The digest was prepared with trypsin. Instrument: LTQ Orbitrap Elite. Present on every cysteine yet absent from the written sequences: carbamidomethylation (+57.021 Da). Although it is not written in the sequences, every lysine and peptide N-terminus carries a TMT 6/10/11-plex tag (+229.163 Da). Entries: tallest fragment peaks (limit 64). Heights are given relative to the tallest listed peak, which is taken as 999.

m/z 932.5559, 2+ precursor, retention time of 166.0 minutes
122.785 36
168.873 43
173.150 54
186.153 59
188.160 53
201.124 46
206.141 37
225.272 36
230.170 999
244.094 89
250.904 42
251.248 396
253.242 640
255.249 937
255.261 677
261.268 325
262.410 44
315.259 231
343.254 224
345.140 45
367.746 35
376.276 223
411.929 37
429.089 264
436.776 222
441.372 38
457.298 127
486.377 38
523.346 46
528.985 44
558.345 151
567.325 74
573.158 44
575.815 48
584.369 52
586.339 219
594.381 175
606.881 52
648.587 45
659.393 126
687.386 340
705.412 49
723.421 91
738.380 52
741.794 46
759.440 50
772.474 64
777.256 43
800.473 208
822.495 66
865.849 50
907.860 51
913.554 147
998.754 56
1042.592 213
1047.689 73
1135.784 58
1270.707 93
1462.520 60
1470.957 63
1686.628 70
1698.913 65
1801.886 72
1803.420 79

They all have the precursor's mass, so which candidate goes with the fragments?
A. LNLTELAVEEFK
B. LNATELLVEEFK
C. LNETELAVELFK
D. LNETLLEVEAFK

D, which is LNETLLEVEAFK. Tally of matched b and y ions: 6 for A, 4 for B, 6 for C and 13 for D.

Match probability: 0.90
Peaks accounted for:
ion	m/z
tag ion	230.170
a1	315.259
b1	343.254
int. NET	345.140
y1	376.276
b2	457.298
y2	523.346
a3	558.345
b3	586.339
y3	594.381
a4	659.393
b4	687.386
y4-H2O	705.412
y4	723.421
a5	772.474
b5	800.473
y5	822.495
b6	913.554
b7	1042.592
b9	1270.707